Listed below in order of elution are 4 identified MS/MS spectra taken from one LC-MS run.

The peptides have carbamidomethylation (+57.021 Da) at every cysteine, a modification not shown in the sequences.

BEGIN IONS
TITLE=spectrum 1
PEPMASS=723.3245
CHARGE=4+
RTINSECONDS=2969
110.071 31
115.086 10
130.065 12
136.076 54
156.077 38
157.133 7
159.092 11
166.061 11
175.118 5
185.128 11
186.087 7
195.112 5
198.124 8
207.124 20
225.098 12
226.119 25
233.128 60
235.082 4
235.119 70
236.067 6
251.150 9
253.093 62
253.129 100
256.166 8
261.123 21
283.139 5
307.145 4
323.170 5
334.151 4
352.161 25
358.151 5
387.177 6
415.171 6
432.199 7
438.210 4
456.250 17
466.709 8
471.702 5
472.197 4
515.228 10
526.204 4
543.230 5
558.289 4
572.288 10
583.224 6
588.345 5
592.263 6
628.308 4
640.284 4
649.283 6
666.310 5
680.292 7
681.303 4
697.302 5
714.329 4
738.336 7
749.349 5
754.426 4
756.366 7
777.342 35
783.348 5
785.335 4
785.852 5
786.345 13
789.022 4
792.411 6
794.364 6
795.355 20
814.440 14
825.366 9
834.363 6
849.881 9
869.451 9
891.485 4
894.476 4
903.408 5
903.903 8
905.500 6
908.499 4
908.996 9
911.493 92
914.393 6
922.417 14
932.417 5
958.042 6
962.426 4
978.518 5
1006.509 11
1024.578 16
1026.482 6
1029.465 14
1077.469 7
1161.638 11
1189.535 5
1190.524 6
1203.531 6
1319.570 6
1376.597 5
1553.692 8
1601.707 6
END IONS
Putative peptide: YPPQGGGGWGQPHGGGWGQPHGGGWGQPH (confidence 99%)
Theoretical neutral mass: 2889.2657 Da; Source protein: Major prion protein (PRNP, P04156)
Fragment matches: 156.077 (y(1)), 253.129 (y(2)), 438.210 (y(4)), 681.303 (y(6)), 738.336 (y(7)), 795.355 (y(8)), 932.417 (y(9)), 466.709 (y(9) 2+), 1029.465 (y(10)), 515.228 (y(10) 2+), 786.345 (y(16) 2+), 903.408 (y(18) 2+), 783.348 (y(24) 3+), 261.123 (b(2)), 714.329 (b(8)), 1319.570 (b(13)), 1376.597 (b(14)), 235.119 (y(2)-H2O), 640.284 (b(7)-NH3), 697.302 (b(8)-NH3), 680.292 (b(14)-NH3 2+), 922.417 (b(19)-H2O 2+), 233.128 (a(2)), 283.139 (internal PQG), 323.170 (internal PPQ), 358.151 (internal GGGW), 592.263 (internal PHGGGW), 110.071 (Imm-H), 136.076 (Imm-Y), 159.092 (Imm-W), 903.903 (y(18) 2+ 13C)

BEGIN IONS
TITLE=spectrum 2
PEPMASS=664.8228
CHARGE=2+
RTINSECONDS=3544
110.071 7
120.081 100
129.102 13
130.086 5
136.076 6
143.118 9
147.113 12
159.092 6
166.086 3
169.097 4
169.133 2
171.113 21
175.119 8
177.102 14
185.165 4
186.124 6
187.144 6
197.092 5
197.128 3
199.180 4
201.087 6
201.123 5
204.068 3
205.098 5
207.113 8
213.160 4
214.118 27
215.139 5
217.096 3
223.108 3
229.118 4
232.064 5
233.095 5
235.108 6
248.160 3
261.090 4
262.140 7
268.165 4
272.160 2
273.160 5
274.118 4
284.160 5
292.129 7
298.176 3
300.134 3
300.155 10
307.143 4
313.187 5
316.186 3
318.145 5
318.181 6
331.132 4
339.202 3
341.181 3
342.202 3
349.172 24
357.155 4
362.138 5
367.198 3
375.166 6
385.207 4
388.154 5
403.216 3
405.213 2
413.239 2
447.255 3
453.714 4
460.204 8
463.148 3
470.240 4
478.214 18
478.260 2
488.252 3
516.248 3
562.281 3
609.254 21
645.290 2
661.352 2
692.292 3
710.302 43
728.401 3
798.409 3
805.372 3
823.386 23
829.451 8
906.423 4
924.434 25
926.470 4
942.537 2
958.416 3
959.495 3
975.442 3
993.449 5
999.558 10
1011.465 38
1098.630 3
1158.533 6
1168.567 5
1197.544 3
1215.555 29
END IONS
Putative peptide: IGFSTLTMESDK (confidence 99%)
Theoretical neutral mass: 1327.6330 Da
Fragment matches: 147.113 (y(1)), 262.140 (y(2)), 349.172 (y(3)), 478.214 (y(4)), 609.254 (y(5)), 710.302 (y(6)), 823.386 (y(7)), 924.434 (y(8)), 1011.465 (y(9)), 1158.533 (y(10)), 1215.555 (y(11)), 171.113 (b(2)), 318.181 (b(3)), 405.213 (b(4)), 129.102 (y(1)-H2O), 130.086 (y(1)-NH3), 460.204 (y(4)-H2O), 692.292 (y(6)-H2O), 805.372 (y(7)-H2O), 906.423 (y(8)-H2O), 453.714 (y(8)-H2O 2+), 993.449 (y(9)-H2O), 1197.544 (y(11)-H2O), 488.252 (b(5)-H2O), 143.118 (a(2)), 177.102 (internal GF-CO), 187.144 (internal TL-CO), 197.128 (internal TL-H2O), 205.098 (internal GF), 207.113 (internal FS-CO), 215.139 (internal TL), 217.096 (internal FS-H2O), 233.095 (internal TM), 235.108 (internal FS), 261.090 (internal ME), 274.118 (internal GFS-H2O), 292.129 (internal GFS), 298.176 (internal TLT-H2O), 316.186 (internal TLT), 362.138 (internal TME), 403.216 (internal STLT), 463.148 (internal MESD), 120.081 (Imm-F)

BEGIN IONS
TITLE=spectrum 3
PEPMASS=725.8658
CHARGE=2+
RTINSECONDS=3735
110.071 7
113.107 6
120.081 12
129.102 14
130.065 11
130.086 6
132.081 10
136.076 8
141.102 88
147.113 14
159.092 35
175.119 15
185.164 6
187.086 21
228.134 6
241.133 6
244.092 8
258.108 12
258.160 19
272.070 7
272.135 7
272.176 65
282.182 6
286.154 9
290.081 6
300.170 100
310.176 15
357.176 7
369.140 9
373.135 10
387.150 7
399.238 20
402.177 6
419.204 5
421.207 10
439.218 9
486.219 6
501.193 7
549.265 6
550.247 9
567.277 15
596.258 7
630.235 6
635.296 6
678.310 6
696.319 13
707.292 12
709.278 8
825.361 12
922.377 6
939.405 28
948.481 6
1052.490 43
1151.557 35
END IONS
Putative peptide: IWVLNEEQEYK (confidence 99%)
Theoretical neutral mass: 1449.7140 Da; Source protein: Lysophospholipase D GDPD1 (GDPD1, Q8N9F7)
Fragment matches: 147.113 (y(1)), 310.176 (y(2)), 439.218 (y(3)), 567.277 (y(4)), 696.319 (y(5)), 825.361 (y(6)), 939.405 (y(7)), 1052.490 (y(8)), 1151.557 (y(9)), 300.170 (b(2)), 399.238 (b(3)), 129.102 (y(1)-H2O), 130.086 (y(1)-NH3), 421.207 (y(3)-H2O), 549.265 (y(4)-H2O), 550.247 (y(4)-NH3), 678.310 (y(5)-H2O), 922.377 (y(7)-NH3), 272.176 (a(2)), 228.134 (internal LN), 244.092 (internal NE), 258.108 (internal EQ), 258.160 (internal WV-CO), 286.154 (internal WV), 357.176 (internal LNE), 369.140 (internal EEQ-H2O), 373.135 (internal NEE), 387.150 (internal EEQ), 486.219 (internal LNEE), 501.193 (internal NEEQ), 136.076 (Imm-Y), 159.092 (Imm-W)

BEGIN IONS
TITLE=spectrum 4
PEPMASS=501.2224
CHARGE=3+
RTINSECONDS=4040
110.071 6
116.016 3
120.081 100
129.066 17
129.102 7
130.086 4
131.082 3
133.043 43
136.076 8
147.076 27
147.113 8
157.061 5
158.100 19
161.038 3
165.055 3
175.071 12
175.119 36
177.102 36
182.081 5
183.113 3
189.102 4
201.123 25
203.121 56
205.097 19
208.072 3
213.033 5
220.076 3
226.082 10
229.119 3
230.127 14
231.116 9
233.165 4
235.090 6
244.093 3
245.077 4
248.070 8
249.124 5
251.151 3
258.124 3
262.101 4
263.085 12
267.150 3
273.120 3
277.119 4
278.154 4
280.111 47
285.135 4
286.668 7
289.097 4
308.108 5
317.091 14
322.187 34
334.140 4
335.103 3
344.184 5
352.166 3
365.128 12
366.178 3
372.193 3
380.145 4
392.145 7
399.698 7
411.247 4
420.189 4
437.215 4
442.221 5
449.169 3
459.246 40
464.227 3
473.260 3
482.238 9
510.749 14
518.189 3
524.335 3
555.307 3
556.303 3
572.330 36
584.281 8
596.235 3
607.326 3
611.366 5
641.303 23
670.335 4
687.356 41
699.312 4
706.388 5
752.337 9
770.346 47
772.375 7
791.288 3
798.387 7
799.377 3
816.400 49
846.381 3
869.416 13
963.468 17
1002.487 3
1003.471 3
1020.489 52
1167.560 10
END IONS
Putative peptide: SSCFGFEDLHFR (confidence 99%)
Theoretical neutral mass: 1500.6456 Da; Source protein: Sodium channel regulatory subunit beta-4 (SCN4B, Q8IWT1)
Fragment matches: 175.119 (y(1)), 322.187 (y(2)), 459.246 (y(3)), 230.127 (y(3) 2+), 572.330 (y(4)), 286.668 (y(4) 2+), 687.356 (y(5)), 344.184 (y(5) 2+), 816.400 (y(6)), 963.468 (y(7)), 482.238 (y(7) 2+), 1020.489 (y(8)), 510.749 (y(8) 2+), 1167.560 (y(9)), 584.281 (y(9) 2+), 175.071 (b(2)), 335.103 (b(3)), 442.221 (y(3)-NH3), 555.307 (y(4)-NH3), 278.154 (y(4)-NH3 2+), 670.335 (y(5)-NH3), 798.387 (y(6)-H2O), 799.377 (y(6)-NH3), 399.698 (y(6)-H2O 2+), 1002.487 (y(8)-H2O), 1003.471 (y(8)-NH3), 157.061 (b(2)-H2O), 317.091 (b(3)-H2O), 147.076 (a(2)), 177.102 (internal FG-CO), 201.123 (internal DL-CO), 205.097 (internal FG), 220.076 (internal SC-CO), 229.119 (internal DL), 245.077 (internal ED), 248.070 (internal SC), 249.124 (internal FE-CO), 251.151 (internal LH), 277.119 (internal FE), 280.111 (internal CF-CO), 285.135 (internal HF), 308.108 (internal CF), 334.140 (internal GFE), 352.166 (internal FGF), 365.128 (internal CFG), 366.178 (internal DLH), 392.145 (internal FED), 449.169 (internal GFED), 110.071 (Imm-H), 120.081 (Imm-F), 133.043 (Imm-C(cam))

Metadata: Material from Homo sapiens was analysed. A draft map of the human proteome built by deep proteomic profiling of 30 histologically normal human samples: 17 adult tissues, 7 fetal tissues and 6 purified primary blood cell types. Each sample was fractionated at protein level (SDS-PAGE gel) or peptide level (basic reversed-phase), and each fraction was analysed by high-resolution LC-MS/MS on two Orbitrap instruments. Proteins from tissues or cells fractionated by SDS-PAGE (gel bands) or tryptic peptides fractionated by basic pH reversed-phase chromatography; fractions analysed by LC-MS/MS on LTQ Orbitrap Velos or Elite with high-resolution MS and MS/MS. Experimental condition: clinical group: histologically normal; time: adult; material: frontal cortex; extract: basic reversed-phase peptide fractionation; method: basic reversed-phase fractionation, LTQ Orbitrap Elite; fraction: 16. Fragmentation by HCD.